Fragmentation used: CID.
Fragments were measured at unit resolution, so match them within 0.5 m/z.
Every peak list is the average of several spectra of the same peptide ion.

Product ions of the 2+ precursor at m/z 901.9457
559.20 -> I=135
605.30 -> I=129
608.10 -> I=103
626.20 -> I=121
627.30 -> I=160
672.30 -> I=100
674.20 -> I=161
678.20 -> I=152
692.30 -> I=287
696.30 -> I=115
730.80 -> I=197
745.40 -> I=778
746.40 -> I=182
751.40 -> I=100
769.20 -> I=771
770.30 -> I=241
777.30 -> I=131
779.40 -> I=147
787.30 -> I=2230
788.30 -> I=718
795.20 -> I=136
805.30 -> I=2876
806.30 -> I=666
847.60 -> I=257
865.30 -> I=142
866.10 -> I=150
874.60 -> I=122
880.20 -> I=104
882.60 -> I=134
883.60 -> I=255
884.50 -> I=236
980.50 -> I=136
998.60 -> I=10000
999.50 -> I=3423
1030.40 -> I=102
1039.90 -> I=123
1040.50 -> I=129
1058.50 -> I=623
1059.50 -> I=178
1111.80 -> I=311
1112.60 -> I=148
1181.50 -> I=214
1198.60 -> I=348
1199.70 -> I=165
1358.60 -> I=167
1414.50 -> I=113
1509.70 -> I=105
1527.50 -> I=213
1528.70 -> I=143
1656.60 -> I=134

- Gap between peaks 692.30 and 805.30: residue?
  The distance between the peaks is 113.00, which fits the residue mass of leucine or isoleucine (L/I), 113.08.

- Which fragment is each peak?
  y6 at 745.40, y9 +PGV at 998.60, y10 +I at 1111.80, y11 +S at 1198.60, b6 at 692.30, b7 +I at 805.30, b10 +PGV at 1058.50, b14 at 1527.50, y8-H2O at 883.60, y11-NH3 at 1181.50, b7-H2O at 787.30, y6+i at 746.40, b7-H2O+i at 788.30, b7+i at 806.30, y9+i at 999.50, b10+i at 1059.50, y11+i at 1199.70, b14+i at 1528.70

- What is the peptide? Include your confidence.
  1. DIDTC[Carbamidomethyl]SIPGVDQLIEK [0.99]

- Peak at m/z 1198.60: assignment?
  The annotation at m/z 1198.60 is y11, which stands for the last 11 residues (SIPGVDQLIEK), charge 1+.

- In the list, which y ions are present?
  y6, y9, y10 and y11.

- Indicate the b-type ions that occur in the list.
  b6, b7, b10 and b14.

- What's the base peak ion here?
  The identity of the m/z 998.60 peak is y9: the last 9 residues (PGVDQLIEK), charge 1+.